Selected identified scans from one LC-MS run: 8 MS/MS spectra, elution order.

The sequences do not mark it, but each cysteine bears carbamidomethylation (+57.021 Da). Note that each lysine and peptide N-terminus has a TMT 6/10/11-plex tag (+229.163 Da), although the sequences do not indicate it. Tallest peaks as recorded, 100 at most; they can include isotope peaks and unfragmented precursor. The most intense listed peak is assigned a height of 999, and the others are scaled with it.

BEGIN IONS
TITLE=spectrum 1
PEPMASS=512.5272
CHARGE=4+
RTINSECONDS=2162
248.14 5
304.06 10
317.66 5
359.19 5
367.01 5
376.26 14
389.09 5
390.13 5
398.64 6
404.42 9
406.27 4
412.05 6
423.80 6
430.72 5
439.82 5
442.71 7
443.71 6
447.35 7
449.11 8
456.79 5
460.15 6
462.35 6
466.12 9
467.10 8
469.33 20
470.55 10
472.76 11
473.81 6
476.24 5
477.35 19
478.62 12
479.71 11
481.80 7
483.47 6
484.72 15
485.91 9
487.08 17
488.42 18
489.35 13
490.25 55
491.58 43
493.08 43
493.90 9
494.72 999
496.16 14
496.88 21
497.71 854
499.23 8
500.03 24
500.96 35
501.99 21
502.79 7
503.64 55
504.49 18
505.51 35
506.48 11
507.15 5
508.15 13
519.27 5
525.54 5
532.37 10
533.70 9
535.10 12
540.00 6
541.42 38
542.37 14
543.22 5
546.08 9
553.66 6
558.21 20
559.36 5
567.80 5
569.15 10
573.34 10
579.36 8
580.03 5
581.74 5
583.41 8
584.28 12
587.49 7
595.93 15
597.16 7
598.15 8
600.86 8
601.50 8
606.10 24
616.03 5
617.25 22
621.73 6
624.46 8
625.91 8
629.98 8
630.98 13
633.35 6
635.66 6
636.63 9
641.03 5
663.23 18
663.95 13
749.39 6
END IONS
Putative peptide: SSFLDFQRNSMEK, 90%
Calculated monoisotopic mass: 2046.0610 Da
Taxon: Homo sapiens
Order not fixed by the main ion series: S1-Q7, N9-M11, E12-K13
Peaks accounted for: y6²⁺ = 497.71, y2 = 505.51, y2 M+1 = 506.48, b8²⁺ = 606.10

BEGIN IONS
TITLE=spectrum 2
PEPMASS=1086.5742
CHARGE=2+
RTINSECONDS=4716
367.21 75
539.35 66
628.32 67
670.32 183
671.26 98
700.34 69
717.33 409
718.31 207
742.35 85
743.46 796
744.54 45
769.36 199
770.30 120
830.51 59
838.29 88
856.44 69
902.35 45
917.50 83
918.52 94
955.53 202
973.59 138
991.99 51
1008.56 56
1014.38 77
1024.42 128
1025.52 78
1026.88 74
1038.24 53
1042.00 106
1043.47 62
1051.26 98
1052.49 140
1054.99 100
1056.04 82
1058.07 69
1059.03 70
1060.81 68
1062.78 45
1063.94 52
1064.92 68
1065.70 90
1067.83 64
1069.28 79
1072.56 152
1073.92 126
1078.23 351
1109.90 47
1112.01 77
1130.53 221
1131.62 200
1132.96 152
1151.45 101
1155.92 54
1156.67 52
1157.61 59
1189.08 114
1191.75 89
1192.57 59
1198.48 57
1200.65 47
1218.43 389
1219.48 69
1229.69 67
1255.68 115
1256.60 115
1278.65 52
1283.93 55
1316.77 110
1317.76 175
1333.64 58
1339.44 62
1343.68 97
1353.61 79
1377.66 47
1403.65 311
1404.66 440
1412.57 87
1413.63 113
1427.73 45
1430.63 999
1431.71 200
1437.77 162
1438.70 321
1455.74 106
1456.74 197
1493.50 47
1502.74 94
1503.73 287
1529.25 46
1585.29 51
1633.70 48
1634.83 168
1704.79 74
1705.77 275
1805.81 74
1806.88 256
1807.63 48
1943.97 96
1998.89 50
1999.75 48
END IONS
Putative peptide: HTAMVSWGGVSIPNSPFR, 99%
Calculated monoisotopic mass: 2171.1149 Da
Taxon: Homo sapiens
Order not fixed by the main ion series: P13-R18
Peaks accounted for: b1 = 367.21, b3 = 539.35, b10²⁺ = 628.32, b4 = 670.32, b4 M+1 = 671.26, y6-NH3 = 700.34, y6 = 717.33, y6 M+1 = 718.31, b5 = 769.36, b5 M+1 = 770.30, y7 = 830.51, b6-H2O = 838.29, b6 = 856.44, y8 = 917.50, b7-H2O = 1024.42, b7-H2O M+1 = 1025.52, y11 = 1130.53, y11 M+1 = 1131.62, b9 = 1156.67, b10 = 1255.68, y12 = 1316.77, y13 = 1403.65, a12 = 1427.73, b12-H2O = 1437.77, b12 = 1455.74, y14 = 1502.74, y15 = 1633.70, y16 = 1704.79, y17 = 1805.81

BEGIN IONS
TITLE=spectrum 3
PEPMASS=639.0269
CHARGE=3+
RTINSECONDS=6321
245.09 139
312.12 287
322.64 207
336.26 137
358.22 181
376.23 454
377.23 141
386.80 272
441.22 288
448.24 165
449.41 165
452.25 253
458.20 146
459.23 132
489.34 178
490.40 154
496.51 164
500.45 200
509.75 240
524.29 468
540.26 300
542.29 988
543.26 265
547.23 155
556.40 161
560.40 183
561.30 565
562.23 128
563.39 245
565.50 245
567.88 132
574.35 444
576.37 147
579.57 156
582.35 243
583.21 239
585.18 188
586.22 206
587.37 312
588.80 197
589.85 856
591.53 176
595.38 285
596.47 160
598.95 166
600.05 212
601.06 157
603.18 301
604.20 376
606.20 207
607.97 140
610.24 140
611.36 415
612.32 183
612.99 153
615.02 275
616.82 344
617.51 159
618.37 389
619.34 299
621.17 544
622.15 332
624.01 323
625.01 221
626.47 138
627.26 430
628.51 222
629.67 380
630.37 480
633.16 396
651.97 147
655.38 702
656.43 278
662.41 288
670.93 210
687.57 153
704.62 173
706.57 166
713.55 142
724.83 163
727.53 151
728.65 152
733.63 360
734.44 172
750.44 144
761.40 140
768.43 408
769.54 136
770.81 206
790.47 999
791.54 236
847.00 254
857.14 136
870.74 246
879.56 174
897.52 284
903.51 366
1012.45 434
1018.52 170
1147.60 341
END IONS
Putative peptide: AFLTQLDELLTEHR, 99%
Calculated monoisotopic mass: 1914.0414 Da
Order not fixed by the main ion series: A1-F2, H13-R14
Peaks accounted for: y2 = 312.12, y9³⁺ = 376.23, y3 = 441.22, b2 = 448.24, y7²⁺ = 449.41, b7²⁺ = 509.75, y4 = 542.29, y4 M+1 = 543.26, b3 = 561.30, b3 M+1 = 562.23, y9²⁺ = 563.39, b8²⁺ = 574.35, y10²⁺ = 627.26, p-H2O³⁺ = 633.16, y5 = 655.38, y5 M+1 = 656.43, b4 = 662.41, b10²⁺ = 687.57, y6-H2O = 750.44, y6 = 768.43, y6 M+1 = 769.54, b5 = 790.47, b5 M+1 = 791.54, y7 = 897.52, b6 = 903.51, y8 = 1012.45, b7 = 1018.52, b8 = 1147.60

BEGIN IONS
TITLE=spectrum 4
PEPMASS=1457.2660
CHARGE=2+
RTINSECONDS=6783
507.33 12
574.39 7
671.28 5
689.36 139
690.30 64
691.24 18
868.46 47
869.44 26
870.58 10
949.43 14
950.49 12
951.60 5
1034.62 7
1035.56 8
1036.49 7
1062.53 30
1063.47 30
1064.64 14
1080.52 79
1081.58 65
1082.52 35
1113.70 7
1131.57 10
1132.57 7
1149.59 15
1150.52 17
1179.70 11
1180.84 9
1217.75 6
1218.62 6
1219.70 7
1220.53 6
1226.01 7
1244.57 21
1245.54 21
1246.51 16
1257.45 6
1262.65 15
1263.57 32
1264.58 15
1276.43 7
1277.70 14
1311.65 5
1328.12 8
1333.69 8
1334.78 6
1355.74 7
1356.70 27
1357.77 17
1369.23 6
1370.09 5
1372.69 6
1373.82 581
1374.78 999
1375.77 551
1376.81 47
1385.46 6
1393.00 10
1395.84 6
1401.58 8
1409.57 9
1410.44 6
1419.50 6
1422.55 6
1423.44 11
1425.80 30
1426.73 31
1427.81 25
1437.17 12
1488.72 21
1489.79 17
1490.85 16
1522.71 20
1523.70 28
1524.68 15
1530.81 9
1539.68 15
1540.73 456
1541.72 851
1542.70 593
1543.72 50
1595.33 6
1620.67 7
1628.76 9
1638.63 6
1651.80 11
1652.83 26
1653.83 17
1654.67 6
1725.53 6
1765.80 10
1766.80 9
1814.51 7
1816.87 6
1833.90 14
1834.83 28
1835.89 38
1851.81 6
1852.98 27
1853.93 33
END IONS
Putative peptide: SQEDPYLSIYDPPVPDFTIMK, 99%
Calculated monoisotopic mass: 2912.4923 Da
Taxon: Homo sapiens
Order not fixed by the main ion series: S1-D4, P5-Y10, P12-V14, P15-D16, F17-K21
Peaks accounted for: b4 = 689.36, b4 M+1 = 690.30, y5 = 868.46, y5 M+1 = 869.44, y7 = 1080.52, y7 M+1 = 1081.58, b9-H2O = 1244.57, y10-NH3 = 1356.70, y10-NH3 M+1 = 1357.77, y10 = 1373.82, b10 = 1425.80, b10 M+1 = 1426.73, y11 = 1488.72, y11 M+1 = 1489.79, b11-NH3 = 1523.70, b11-NH3 M+1 = 1524.68, b11 = 1540.73, y14-NH3 = 1834.83, y14-NH3 M+1 = 1835.89

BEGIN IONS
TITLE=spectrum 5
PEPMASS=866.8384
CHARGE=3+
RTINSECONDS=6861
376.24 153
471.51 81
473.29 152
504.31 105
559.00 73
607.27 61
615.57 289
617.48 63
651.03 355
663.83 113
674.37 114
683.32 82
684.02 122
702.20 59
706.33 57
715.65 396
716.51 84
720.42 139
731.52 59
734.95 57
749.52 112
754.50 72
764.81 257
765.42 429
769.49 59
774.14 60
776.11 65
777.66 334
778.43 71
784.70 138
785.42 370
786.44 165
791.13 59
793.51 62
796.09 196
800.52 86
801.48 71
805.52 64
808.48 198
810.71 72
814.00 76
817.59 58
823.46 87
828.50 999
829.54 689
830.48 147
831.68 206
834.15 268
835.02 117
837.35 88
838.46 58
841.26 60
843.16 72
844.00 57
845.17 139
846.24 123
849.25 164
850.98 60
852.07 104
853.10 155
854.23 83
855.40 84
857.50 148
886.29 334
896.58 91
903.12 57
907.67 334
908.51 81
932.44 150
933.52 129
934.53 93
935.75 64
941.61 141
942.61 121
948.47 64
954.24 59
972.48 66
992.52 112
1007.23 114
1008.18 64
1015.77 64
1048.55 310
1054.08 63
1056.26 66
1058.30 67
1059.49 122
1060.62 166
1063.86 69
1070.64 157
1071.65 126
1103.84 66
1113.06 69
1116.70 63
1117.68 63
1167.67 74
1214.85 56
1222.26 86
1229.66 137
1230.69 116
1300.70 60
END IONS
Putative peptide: EIVDPLYGIAEVEIPNIQK, 99%
Calculated monoisotopic mass: 2597.4722 Da
Taxon: Homo sapiens
Order not fixed by the main ion series: E1-L6
Peaks accounted for: y1 = 376.24, y6²⁺ = 471.51, y2 = 504.31, b9²⁺ = 615.57, y3 = 617.48, b10²⁺ = 651.03, b11²⁺ = 715.65, y4 = 731.52, b12²⁺ = 764.81, y5 = 828.50, y13²⁺ = 852.07, b14²⁺ = 886.29, b6 = 896.58, y6 = 941.61, b17²⁺ = 1048.55, b7 = 1059.49, y7 = 1070.64, y7 M+1 = 1071.65, b8 = 1116.70, b9 = 1229.66, b9 M+1 = 1230.69, b10 = 1300.70

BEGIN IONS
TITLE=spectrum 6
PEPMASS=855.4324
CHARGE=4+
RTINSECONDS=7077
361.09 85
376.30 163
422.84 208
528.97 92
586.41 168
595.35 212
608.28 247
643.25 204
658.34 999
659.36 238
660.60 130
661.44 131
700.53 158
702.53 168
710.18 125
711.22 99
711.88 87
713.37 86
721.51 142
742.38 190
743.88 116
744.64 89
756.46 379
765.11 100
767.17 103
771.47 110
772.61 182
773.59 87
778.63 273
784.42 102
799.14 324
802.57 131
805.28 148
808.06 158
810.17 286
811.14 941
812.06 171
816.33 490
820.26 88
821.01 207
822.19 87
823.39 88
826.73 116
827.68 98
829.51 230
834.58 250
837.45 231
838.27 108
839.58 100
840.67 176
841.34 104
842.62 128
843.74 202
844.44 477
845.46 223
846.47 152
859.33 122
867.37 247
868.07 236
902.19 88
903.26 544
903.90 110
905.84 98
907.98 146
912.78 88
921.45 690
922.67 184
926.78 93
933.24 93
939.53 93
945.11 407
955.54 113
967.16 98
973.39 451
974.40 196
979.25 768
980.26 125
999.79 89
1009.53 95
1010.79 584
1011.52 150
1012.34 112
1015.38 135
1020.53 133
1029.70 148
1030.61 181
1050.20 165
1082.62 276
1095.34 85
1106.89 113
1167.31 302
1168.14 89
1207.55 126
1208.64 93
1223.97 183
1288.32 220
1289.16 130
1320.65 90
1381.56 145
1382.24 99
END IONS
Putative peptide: GM[Oxidation]DLEETSVLTQALAQSGQQLEWPEAWR, 90%
Calculated monoisotopic mass: 3417.6714 Da
Taxon: Homo sapiens
Order not fixed by the main ion series: G1-V9, Q12-A13, G18-Q20, P24-A26, W27-R28
Peaks accounted for: y2 = 361.09, y5 = 658.34, y5 M+1 = 659.36, b13²⁺ = 811.14, y14²⁺ = 843.74, y6 = 844.44, y6 M+1 = 845.46, b14²⁺ = 867.37, b15²⁺ = 903.26, b16²⁺ = 967.16, y7 = 973.39, y7 M+1 = 974.40, y17²⁺ = 999.79, b17²⁺ = 1010.79, y18²⁺ = 1050.20, y19²⁺ = 1106.89, b20²⁺ = 1167.31, b9 = 1207.55, b9 M+1 = 1208.64, b21²⁺ = 1223.97, b22²⁺ = 1288.32, b10 = 1320.65

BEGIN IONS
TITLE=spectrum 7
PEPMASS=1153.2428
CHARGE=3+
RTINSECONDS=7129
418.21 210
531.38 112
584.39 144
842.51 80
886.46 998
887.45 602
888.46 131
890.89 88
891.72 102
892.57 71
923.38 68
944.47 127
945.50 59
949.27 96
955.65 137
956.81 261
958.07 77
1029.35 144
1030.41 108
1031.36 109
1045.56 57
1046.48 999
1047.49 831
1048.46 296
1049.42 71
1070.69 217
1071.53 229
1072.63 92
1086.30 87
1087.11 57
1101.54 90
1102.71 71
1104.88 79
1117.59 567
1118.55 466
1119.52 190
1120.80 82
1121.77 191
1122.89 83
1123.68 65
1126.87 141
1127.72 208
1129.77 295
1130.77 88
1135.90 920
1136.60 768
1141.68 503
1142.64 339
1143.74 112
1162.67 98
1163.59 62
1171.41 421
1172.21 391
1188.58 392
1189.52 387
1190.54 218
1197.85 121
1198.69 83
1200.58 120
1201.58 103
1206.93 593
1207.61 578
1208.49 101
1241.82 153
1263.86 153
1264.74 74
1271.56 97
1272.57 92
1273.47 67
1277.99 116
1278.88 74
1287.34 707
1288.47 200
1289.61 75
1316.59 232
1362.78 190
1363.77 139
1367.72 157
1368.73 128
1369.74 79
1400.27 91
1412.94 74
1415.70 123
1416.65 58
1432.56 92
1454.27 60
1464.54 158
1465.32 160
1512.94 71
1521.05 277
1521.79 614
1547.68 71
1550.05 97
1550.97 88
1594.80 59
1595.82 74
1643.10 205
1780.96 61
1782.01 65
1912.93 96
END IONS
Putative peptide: QLISGNLDAPEGGLDAMMQVAACPEEIGWR, 99%
Calculated monoisotopic mass: 3456.6679 Da
Taxon: Homo sapiens
Order not fixed by the main ion series: Q1-I3, S4-N6, P10-E11, G12-L14, D15-A16, P24-E26, G28-R30
Peaks accounted for: y3 = 418.21, y4 = 531.38, b3 = 584.39, b6 = 842.51, y7 = 886.46, y7 M+1 = 887.45, b16²⁺ = 890.89, y16-H2O²⁺ = 923.38, b7 = 955.65, b17²⁺ = 956.81, y8 = 1046.48, y8 M+1 = 1047.49, b8 = 1070.69, b19²⁺ = 1086.30, y20-H2O²⁺ = 1101.54, y9 = 1117.59, y9 M+1 = 1118.55, b20²⁺ = 1135.90, b9 = 1141.68, b9 M+1 = 1142.64, b21²⁺ = 1171.41, y10 = 1188.58, b22-H2O²⁺ = 1197.85, b22²⁺ = 1206.93, b11 = 1367.72, b11 M+1 = 1368.73, y12 = 1415.70, y12 M+1 = 1416.65, b26²⁺ = 1464.54, b27²⁺ = 1521.05, b14 = 1594.80, b16 = 1780.96, b16 M+1 = 1782.01

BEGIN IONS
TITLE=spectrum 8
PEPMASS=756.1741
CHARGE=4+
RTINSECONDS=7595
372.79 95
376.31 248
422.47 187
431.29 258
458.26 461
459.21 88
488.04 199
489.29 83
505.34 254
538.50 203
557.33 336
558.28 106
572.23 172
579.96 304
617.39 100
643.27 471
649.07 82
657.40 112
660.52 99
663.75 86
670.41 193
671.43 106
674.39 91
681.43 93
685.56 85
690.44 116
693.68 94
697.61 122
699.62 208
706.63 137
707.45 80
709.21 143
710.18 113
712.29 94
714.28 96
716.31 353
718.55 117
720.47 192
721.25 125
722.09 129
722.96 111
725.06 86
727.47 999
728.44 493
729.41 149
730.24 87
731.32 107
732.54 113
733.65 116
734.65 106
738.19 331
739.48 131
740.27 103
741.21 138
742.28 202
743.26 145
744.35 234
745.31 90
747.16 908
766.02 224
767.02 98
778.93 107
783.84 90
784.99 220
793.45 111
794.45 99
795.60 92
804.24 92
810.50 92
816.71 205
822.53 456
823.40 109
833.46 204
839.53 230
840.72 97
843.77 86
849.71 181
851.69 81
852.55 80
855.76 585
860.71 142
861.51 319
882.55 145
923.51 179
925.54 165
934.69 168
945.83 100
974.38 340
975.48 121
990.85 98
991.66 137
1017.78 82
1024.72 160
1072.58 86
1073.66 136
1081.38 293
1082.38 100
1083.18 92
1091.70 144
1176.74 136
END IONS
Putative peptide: FGLNTVLTTDNSDLFINSIGIVPSVR, 90%
Calculated monoisotopic mass: 3020.6385 Da
Taxon: Homo sapiens
Order not fixed by the main ion series: F1-V6, D10-F15, I16-S18, P23-R26
Peaks accounted for: y4 = 458.26, y4 M+1 = 459.21, y5 = 557.33, y5 M+1 = 558.28, y6 = 670.41, y6 M+1 = 671.43, y7 = 727.47, y7 M+1 = 728.44, b6 = 861.51, y17²⁺ = 923.51, b15²⁺ = 934.69, y18²⁺ = 974.38, y19²⁺ = 1024.72, b18²⁺ = 1091.70, b9 or b20²⁺ = 1176.74

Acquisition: The sample is from Homo sapiens. Proteomic profiling of formalin-fixed paraffin-embedded tumour specimens from 321 soft tissue sarcoma patients across 11 histological subtypes, to find molecular subgroups and prognostic signatures. Samples were multiplexed with TMT 11-plex alongside a pooled reference channel and fractionated, so each run holds a mix of patients. Proteolysis was carried out with trypsin. MS2 spectra: CID, acquired on Orbitrap Fusion Lumos. MS2 resolution: low (0.5 m/z tolerance).